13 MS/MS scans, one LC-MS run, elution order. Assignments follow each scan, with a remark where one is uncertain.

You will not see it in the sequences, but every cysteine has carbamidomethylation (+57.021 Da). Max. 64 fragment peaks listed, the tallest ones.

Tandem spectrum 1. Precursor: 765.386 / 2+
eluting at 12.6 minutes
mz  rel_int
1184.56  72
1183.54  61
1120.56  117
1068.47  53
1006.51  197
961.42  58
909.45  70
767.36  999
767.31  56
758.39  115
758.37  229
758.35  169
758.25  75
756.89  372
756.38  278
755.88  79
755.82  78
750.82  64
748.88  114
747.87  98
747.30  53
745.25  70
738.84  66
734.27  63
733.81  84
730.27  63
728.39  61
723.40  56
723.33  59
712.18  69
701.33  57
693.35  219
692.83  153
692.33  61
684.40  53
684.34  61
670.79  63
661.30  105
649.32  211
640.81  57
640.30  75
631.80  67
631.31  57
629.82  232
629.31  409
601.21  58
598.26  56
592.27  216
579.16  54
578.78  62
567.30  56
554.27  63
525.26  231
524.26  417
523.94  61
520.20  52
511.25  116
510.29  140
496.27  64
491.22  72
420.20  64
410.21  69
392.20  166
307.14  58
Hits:
- GSKHNPGENVYISK: 99%
Fragment assignments:
524.26 b5
629.31 y11++
756.89 precursor-NH3++
756.38 precursor-H2O++
693.35 y12++
592.27 b11++
1006.51 y9
392.20 b4-H2O
510.29 y4
1120.56 y10
661.30 b7-NH3
640.30 b12-NH3++
909.45 y8
410.21 b4
692.33 b13++
1183.54 b11
723.40 y6

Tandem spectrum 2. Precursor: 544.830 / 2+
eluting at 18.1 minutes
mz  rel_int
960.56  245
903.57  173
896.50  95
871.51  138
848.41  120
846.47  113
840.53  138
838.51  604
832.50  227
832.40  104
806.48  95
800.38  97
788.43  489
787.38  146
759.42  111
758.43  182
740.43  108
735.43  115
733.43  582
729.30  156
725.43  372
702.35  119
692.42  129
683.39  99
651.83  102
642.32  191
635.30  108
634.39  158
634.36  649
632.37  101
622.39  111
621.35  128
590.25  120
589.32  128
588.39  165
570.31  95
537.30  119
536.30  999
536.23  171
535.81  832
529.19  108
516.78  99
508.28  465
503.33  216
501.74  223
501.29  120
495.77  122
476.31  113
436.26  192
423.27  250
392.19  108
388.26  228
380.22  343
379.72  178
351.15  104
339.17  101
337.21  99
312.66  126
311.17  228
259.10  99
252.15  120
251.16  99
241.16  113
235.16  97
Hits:
- HILHSLGIAK: 99%
Fragment assignments:
838.51 y8
725.43 y7
388.26 y4
436.26 b8++
758.43 b7
379.72 b7++
871.51 b8
501.29 b4
476.31 y9++
740.43 b7-H2O
683.39 b6-H2O
570.31 b5-H2O
Probably co-isolated: QGAVVMSLKR/2 at m/z 544.81, with y4 503.33, y6 733.43, y7 832.50, y9 960.56

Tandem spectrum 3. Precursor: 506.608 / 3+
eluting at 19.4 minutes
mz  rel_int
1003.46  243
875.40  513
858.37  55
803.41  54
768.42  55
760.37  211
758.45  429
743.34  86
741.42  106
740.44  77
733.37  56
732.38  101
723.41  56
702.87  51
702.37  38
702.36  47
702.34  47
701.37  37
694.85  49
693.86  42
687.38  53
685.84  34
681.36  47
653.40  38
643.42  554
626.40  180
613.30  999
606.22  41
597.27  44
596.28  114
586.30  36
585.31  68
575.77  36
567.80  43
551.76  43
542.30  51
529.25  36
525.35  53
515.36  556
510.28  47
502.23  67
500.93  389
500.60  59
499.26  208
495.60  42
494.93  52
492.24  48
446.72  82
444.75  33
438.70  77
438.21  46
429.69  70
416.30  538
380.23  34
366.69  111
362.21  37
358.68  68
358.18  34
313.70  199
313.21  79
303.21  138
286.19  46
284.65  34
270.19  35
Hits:
- LRDNNFDQVIKR: 99%
Fragment assignments:
613.30 b5
515.36 y4
643.42 y5
416.30 y3
875.40 b7
758.45 y6
500.93 precursor-NH3+++
1003.46 b8
760.37 b6
499.26 b4
313.70 y5-NH3++
626.40 y5-NH3
303.21 y2
596.28 b5-NH3
741.42 y6-NH3
743.34 b6-NH3
740.44 y6-H2O
429.69 b7-NH3++
502.23 b8++
500.60 precursor-H2O+++
858.37 b7-NH3
702.87 y11++
510.28 y8++
286.19 y2-NH3
438.21 b7++
551.76 b9++
693.86 y11-H2O++
270.19 b2
444.75 y7-NH3++

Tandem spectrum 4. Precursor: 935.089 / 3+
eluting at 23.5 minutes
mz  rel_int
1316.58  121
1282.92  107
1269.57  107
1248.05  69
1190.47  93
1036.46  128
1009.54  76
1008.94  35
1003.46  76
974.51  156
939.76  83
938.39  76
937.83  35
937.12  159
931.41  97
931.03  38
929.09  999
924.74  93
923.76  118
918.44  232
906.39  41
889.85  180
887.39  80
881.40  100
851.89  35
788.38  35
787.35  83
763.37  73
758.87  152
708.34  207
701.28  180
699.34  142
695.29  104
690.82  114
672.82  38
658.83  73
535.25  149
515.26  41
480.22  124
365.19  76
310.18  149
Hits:
- QHVDHYTLVNHATPNCESFQDYK: 90%
Fragment assignments:
929.09 precursor-H2O+++
708.34 b12++
758.87 b13++
310.18 y2
535.25 y4-H2O
699.34 b12-H2O++
480.22 b4
1269.57 y21++
881.40 b7
1190.47 y9
787.35 y6
365.19 b3
1003.46 y17-H2O++
515.26 internal-HYTL
672.82 b11++
1008.94 b17++

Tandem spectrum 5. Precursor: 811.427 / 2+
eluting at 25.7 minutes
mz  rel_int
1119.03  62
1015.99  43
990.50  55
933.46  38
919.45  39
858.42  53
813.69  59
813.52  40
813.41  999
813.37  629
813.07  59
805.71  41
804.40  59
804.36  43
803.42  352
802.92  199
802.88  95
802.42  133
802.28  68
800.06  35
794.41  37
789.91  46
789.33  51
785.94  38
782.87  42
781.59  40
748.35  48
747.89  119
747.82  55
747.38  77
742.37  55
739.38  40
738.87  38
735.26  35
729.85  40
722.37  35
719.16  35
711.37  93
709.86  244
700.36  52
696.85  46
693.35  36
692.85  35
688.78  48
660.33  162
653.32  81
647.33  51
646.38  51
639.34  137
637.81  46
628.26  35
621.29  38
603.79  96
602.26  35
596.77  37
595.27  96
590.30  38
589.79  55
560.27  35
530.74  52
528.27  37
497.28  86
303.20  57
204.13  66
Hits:
- KTDDRLEFNSIVGK: 99%
Fragment assignments:
709.86 b12++
802.92 precursor-NH3++
660.33 b11++
639.34 y11++
802.42 precursor-H2O++
747.89 y13++ isotope
595.27 b10-NH3++
603.79 b10++
711.37 b6-H2O
747.38 y13++
204.13 y2
303.20 y3
858.42 b7
696.85 y12++
729.85 b13-NH3++
739.38 y13-NH3++ isotope
738.87 y13-NH3++
560.27 b9++

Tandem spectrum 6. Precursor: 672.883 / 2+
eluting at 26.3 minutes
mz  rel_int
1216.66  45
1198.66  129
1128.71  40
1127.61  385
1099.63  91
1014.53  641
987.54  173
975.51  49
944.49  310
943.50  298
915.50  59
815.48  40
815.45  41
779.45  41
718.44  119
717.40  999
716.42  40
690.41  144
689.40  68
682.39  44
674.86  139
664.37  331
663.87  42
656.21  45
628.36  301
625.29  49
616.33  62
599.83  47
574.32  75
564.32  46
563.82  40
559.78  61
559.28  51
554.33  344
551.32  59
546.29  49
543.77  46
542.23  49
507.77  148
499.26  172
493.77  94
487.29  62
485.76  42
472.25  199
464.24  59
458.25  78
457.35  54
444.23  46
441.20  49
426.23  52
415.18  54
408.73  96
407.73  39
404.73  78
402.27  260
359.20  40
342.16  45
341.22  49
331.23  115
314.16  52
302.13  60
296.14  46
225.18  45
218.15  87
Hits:
- RIGLNYPEAIAK: 99%
Fragment assignments:
717.40 b6
1014.53 b9
1127.61 b10
554.33 b5
664.37 precursor-NH3++
628.36 y6
943.50 b8
402.27 y4
472.25 b8++
499.26 b9-NH3++
507.77 b9++
1198.66 b11
331.23 y3
689.40 a6
915.50 a8
599.83 b11++
444.23 y8-H2O++
564.32 b10++
663.87 precursor-H2O++
359.20 b6++
407.73 b7++

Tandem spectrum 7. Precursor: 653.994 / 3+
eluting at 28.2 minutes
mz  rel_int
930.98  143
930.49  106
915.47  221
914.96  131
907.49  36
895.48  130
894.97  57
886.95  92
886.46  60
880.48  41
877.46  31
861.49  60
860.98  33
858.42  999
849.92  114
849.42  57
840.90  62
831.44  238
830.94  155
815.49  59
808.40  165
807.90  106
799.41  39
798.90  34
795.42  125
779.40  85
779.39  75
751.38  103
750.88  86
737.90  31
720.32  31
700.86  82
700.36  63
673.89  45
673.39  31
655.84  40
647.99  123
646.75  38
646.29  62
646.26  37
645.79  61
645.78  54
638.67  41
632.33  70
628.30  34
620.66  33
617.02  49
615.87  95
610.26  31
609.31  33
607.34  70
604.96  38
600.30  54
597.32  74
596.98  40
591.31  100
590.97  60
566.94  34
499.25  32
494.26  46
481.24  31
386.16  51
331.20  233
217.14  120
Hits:
- MITNTSLEYKGDLYPSK: 99%
Fragment assignments:
858.42 y15++
331.20 y3
915.47 y16++ isotope
808.40 y14++ isotope
914.96 y16++
647.99 precursor-H2O+++
849.92 y15-NH3++
807.90 y14++
751.38 y13++ isotope
591.31 b10++
750.88 y13++
779.40 y7
700.86 y12++ isotope
607.34 y5
700.36 y12++
849.42 y15-H2O++
600.30 y10++
494.26 y4
907.49 y8
798.90 y14-H2O++

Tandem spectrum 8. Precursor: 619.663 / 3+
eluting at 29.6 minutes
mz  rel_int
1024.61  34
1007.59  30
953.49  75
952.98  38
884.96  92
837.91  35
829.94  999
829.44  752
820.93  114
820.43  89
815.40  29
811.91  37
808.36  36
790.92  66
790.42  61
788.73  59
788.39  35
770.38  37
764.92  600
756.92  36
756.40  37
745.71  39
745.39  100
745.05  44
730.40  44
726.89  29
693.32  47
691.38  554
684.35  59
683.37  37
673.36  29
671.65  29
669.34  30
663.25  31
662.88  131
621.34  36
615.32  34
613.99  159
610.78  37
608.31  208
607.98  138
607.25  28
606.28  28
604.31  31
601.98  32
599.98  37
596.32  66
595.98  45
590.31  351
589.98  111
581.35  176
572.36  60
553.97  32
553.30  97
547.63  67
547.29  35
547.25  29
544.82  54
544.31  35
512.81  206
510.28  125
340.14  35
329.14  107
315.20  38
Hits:
- AQEFGYHPEIILAGRR: 90%
Fragment assignments:
829.94 y14++ isotope
829.44 y14++
764.92 y13++
691.38 y12++
512.81 y9++
581.35 y10++
613.99 precursor-NH3+++
662.88 y11++
510.28 y13+++
820.93 y14-NH3++
329.14 b3
553.30 y14+++
884.96 y15-NH3++
820.43 y14-H2O++
596.32 y15+++ isotope
572.36 y5
595.98 y15+++
756.40 y13-NH3++
1024.61 y9
1007.59 y9-NH3

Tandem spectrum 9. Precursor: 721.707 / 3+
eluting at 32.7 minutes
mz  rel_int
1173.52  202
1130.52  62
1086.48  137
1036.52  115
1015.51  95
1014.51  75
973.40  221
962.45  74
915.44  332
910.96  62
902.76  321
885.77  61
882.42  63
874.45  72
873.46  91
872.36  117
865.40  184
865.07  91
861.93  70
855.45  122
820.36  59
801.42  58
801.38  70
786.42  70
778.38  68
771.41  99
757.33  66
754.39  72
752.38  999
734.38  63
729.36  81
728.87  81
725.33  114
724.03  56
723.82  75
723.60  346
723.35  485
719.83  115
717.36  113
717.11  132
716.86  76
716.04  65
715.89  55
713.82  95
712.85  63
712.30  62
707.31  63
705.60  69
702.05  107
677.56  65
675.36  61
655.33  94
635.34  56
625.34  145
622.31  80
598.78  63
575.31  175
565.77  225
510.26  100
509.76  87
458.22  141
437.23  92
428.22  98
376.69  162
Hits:
- RISQMGLSYLVYPGANHTR: 90%
Fragment assignments:
752.38 y7
915.44 y8
575.31 b10++
376.69 y7++
458.22 y8++
855.45 b8-H2O
1036.52 b9
510.26 b9-H2O++ isotope
428.22 b8-H2O++
1015.51 y9 isotope
655.33 y6
437.23 b8++
873.46 b8
509.76 b9-H2O++
1014.51 y9
786.42 b7
716.04 precursor-NH3+++

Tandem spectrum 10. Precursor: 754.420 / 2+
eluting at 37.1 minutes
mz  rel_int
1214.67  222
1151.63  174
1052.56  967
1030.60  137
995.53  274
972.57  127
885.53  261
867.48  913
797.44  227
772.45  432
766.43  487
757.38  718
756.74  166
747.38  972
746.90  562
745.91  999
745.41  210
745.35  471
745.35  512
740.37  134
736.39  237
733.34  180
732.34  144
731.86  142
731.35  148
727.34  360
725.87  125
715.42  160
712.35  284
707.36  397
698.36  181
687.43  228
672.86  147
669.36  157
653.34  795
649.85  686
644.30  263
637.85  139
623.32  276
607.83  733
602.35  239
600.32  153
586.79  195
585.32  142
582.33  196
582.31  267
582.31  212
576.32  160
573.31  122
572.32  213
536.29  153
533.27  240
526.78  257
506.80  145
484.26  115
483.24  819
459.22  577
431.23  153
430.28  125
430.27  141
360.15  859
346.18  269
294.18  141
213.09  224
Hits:
- RIAFNLGLSGNAFK: 99%
Fragment assignments:
745.91 precursor-NH3++
607.83 b12++
772.45 b7
623.32 y6
885.53 b8
602.35 b5
736.39 y7
687.43 a6
1214.67 b12
572.32 b11++
745.41 precursor-H2O++
715.42 b6
536.29 y5
672.86 b13-NH3++
585.32 b5-NH3
294.18 y2
972.57 b9

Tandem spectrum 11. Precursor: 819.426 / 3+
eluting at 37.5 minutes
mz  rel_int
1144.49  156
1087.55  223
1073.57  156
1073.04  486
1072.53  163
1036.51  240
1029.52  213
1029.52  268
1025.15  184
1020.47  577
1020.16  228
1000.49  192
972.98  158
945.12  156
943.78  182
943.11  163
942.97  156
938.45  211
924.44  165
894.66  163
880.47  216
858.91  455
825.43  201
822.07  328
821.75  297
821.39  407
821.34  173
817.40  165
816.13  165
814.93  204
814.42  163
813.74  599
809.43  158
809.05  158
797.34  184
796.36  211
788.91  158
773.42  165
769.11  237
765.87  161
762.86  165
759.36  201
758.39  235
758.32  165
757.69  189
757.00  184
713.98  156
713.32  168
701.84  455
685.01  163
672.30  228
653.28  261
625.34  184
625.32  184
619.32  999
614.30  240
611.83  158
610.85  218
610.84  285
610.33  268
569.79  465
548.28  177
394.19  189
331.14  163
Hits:
- LAVHLSHNEHVPEIAIMYLNR: 60%
Fragment assignments:
619.32 b11++
569.79 b10++
610.33 y10++
880.47 y7
548.28 y4-NH3
788.91 b14++
809.43 y6

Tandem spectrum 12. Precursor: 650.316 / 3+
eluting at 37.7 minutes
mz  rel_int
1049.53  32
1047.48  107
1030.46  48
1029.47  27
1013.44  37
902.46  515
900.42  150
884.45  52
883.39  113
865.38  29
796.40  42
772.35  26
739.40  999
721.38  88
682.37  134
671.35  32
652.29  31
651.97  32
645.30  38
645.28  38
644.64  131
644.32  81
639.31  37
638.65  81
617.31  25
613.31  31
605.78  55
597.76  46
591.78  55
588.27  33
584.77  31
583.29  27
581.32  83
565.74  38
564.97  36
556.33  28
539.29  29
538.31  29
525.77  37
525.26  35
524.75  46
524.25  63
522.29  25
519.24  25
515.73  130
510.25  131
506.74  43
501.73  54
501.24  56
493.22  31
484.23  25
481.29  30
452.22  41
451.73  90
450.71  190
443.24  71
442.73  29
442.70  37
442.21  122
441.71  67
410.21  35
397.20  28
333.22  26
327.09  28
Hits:
- QKWLDNDFYGTTFSVK: 99%
Fragment assignments:
739.40 y7
902.46 y8
450.71 b7++
900.42 b7
682.37 y6
644.64 precursor-NH3+++
515.73 b8-NH3++
883.39 b7-NH3
1047.48 b8
451.73 y8++
721.38 y7-H2O
581.32 y5
644.32 precursor-H2O+++
443.24 b3
441.71 b7-H2O++
524.25 b8++
605.78 b9++
884.45 y8-H2O
1030.46 b8-NH3
525.26 y9++
1049.53 y9
671.35 b5
539.29 b4-NH3
442.73 y8-H2O++
538.31 b4-H2O
556.33 b4
1029.47 b8-H2O
333.22 y3

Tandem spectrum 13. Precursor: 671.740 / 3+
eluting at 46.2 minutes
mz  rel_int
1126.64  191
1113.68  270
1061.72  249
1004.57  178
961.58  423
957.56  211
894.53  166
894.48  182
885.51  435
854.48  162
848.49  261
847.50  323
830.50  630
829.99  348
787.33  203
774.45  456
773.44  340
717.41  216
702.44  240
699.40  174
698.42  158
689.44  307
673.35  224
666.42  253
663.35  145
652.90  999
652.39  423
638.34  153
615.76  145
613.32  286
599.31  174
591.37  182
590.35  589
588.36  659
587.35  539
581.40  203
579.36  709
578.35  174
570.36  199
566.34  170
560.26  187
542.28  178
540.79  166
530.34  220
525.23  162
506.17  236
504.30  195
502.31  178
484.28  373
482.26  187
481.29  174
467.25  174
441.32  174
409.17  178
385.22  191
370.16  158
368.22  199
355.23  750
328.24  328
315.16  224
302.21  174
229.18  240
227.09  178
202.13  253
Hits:
- LIQILEFPVLFLGAKPSK: 90%
Fragment assignments:
355.23 b3
587.35 y6
885.51 y16-NH3++
652.39 y12++
484.28 internal-QILE
829.99 y15++
773.44 y14++
847.50 y8
530.34 y5
581.40 b5
570.36 internal-PVLFL

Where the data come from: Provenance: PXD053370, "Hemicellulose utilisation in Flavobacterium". Derived from Flavobacterium sp. F52. Whole-cell proteomics of Flavobacterium strains grown on xyloglucan versus glucose as sole carbon source to identify the machinery for xyloglucan utilisation. Triplicate cultures were compared by label-free quantification, revealing an induced polysaccharide utilisation locus (XyGUL). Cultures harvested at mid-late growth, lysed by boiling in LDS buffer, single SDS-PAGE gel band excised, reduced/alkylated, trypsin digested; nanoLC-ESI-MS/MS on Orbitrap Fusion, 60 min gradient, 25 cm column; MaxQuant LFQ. Recorded for this sample: material: whole cells; medium: minimal A medium with glucose. Proteins were subjected to digestion with trypsin. The data come from Orbitrap Fusion.